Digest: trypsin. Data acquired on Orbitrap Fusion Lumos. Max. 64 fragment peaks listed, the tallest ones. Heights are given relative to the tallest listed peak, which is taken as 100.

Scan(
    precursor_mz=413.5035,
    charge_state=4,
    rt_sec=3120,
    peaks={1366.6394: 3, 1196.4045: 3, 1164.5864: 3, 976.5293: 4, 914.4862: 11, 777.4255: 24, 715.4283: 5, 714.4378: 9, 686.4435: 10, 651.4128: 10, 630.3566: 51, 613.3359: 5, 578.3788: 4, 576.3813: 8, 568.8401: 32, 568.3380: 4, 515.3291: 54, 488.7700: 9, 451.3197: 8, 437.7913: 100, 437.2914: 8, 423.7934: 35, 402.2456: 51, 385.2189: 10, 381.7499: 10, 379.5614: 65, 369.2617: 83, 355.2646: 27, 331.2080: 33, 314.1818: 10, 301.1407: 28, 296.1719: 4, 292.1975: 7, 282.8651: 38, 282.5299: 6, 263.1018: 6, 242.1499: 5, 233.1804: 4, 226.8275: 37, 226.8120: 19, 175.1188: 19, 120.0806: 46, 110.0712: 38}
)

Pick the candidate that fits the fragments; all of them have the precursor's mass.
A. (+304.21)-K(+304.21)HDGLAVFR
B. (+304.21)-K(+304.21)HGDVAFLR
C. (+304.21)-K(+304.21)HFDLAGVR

Chosen: C ((+304.21)-K(+304.21)HFDLAGVR).

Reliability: firm, 99%
Ion assignments: 110.07 -> imm H, 120.08 -> imm F, 175.12 -> y1, 242.15 -> int. LAG, 263.10 -> int. FD, 292.20 -> b2^3+, 314.18 -> y3-17, 331.21 -> y3, 369.26 -> b1^2+, 379.56 -> b4^3+, 385.22 -> y4-17, 402.25 -> y4, 437.79 -> b2^2+, 515.33 -> y5, 568.84 -> b4^2+, 613.34 -> y6-17, 630.36 -> y6, 777.43 -> y7, 914.49 -> y8